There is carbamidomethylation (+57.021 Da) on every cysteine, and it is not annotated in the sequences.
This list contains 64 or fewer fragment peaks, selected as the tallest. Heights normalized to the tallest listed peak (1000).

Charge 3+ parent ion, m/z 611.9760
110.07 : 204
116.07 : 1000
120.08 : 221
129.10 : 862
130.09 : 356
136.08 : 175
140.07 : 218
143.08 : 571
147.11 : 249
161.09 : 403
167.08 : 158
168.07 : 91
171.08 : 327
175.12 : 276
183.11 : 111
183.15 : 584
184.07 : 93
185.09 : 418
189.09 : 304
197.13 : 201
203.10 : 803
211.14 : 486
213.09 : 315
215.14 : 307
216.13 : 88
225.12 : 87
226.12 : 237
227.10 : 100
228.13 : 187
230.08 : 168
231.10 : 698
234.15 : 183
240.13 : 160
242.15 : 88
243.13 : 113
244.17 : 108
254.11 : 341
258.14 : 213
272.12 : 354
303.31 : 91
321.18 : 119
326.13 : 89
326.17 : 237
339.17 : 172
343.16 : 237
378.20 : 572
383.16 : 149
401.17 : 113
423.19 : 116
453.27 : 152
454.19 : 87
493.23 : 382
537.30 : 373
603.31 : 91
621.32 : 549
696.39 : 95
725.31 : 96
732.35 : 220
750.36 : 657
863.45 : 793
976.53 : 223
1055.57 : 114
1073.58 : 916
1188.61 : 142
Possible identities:
* STTELNDPLIEKN[+0.9840]GSSK (confidence 0.99)
Precursor mass error: +3.2 ppm
Intensity explained: 73%
Backbone bonds with an ion: 12 of 16
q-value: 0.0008
Organism: Mus musculus
Observed mass: 1832.906 Da
Order not shown by the fragments: S1-T2, T3-N6
Assigned peaks:
110.07 : 204 = none
116.07 : 1000 = none
120.08 : 221 = none
129.10 : 862 = y1-H2O
130.09 : 356 = y1-NH3
136.08 : 175 = none
140.07 : 218 = none
143.08 : 571 = none
147.11 : 249 = y1
161.09 : 403 = y3++
167.08 : 158 = none
168.07 : 91 = none
171.08 : 327 = b2-H2O
175.12 : 276 = none
183.11 : 111 = none
183.15 : 584 = internal PL-CO
184.07 : 93 = none
185.09 : 418 = internal DP-CO
189.09 : 304 = b2
197.13 : 201 = none
203.10 : 803 = internal TT
211.14 : 486 = internal PL
213.09 : 315 = internal DP
215.14 : 307 = internal EL-CO
216.13 : 88 = y2-H2O
225.12 : 87 = internal EL-H2O
226.12 : 237 = none
227.10 : 100 = none
228.13 : 187 = internal LN
230.08 : 168 = internal ND
231.10 : 698 = internal TE
234.15 : 183 = y2
240.13 : 160 = internal EK-H2O
242.15 : 88 = none
243.13 : 113 = internal EL
244.17 : 108 = none
254.11 : 341 = none
258.14 : 213 = internal EK
272.12 : 354 = b3-H2O
303.31 : 91 = none
321.18 : 119 = y3
326.13 : 89 = none
326.17 : 237 = internal DPL
339.17 : 172 = none
343.16 : 237 = internal LND
378.20 : 572 = y4
383.16 : 149 = none
401.17 : 113 = b4-H2O
423.19 : 116 = none
453.27 : 152 = internal PLIE
454.19 : 87 = none
493.23 : 382 = y5
537.30 : 373 = y10++
603.31 : 91 = y6-H2O
621.32 : 549 = y6
696.39 : 95 = internal PLIEKN[+0.9840]
725.31 : 96 = none
732.35 : 220 = y7-H2O
750.36 : 657 = y7
863.45 : 793 = y8
976.53 : 223 = y9
1055.57 : 114 = y10-H2O
1073.58 : 916 = y10
1188.61 : 142 = y11

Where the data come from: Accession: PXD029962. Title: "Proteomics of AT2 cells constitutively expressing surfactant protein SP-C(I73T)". Origin (species): Mus musculus. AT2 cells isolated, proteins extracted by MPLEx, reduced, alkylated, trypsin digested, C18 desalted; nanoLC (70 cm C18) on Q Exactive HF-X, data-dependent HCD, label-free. Sample details: strain: C57BL/6J; material: isolated lung alveolar type 2 cells; genotype: Sftpc I73T knock-in (I73T/CreERT). Proteolysis: trypsin. How were the ions fragmented? By HCD.